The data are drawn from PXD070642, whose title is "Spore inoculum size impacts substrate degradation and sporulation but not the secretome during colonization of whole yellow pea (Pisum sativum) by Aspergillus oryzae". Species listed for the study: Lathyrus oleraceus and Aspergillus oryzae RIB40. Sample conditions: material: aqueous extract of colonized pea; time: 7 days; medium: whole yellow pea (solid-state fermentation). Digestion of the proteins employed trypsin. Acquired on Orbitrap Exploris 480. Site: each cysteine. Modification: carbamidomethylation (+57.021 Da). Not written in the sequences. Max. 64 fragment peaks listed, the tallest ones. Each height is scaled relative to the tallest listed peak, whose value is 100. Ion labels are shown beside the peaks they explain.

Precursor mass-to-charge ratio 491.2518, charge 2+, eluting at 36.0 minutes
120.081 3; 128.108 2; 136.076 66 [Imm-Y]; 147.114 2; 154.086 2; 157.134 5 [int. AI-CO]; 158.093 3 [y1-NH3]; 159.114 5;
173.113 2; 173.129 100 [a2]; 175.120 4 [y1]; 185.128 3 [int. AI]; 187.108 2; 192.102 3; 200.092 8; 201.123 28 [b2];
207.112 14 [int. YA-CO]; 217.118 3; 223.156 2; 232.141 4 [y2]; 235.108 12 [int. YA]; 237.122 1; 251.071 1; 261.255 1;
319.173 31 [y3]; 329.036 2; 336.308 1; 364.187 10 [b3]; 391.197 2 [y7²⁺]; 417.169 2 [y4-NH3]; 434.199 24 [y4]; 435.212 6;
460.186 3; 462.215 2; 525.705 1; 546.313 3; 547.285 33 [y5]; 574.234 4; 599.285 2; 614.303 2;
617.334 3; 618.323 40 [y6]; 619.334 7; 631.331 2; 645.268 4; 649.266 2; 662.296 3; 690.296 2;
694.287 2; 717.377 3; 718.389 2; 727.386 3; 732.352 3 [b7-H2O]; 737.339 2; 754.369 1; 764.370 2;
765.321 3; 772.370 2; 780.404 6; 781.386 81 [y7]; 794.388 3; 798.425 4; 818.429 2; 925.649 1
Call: SIYAIN[+0.9840]SGR
Probability correct: 99%
Alternative assignments: n/a
Elemental formula: C42H68N12O15; Mass error: -3.7 ppm; Backbone bonds with an ion: 7 of 8; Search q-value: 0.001; Protein's organism: Aspergillus oryzae; Neutral mass: 980.489 Da; Residues whose order the peaks leave open: S1-I2